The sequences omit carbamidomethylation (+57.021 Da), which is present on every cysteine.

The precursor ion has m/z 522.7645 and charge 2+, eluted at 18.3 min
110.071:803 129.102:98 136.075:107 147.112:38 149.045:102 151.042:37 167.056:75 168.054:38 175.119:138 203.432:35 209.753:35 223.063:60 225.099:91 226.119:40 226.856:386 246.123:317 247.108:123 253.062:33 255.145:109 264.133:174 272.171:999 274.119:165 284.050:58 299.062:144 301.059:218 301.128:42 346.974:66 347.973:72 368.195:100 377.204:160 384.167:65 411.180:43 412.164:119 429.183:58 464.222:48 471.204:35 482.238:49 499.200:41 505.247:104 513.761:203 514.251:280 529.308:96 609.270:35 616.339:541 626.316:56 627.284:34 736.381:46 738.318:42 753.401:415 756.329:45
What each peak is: 272.171 -> y2 | 110.071 -> imm. H | 616.339 -> y5 | 753.401 -> y6 | 514.251 -> p-NH3++ | 513.761 -> p-H2O++ | 264.133 -> a2 | 274.119 -> b2-H2O | 377.204 -> y6++ | 175.119 -> y1 | 412.164 -> b3-NH3 | 255.145 -> y2-NH3 | 136.075 -> imm. Y | 368.195 -> y6-H2O++ | 529.308 -> y4 | 225.099 -> HS internal | 429.183 -> b3 | 626.316 -> b5-H2O | 482.238 -> HSKE internal | 736.381 -> y6-NH3 | 756.329 -> b6-NH3 | 411.180 -> b3-H2O | 301.128 -> YH internal | 499.200 -> b4-NH3 | 627.284 -> b5-NH3
Putative IDs: {"QYHSKEPR": "99%"}
Precursor mass error: -0.4 ppm
Intensity explained: 68%
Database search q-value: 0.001
Measured neutral mass: 1043.514 Da
Specificity: one end was not made by the enzyme

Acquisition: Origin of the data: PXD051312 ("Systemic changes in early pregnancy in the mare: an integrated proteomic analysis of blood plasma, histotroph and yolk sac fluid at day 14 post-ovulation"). Source organism: Equus caballus. The proteins were cleaved with trypsin. The spectra were recorded with HCD fragmentation.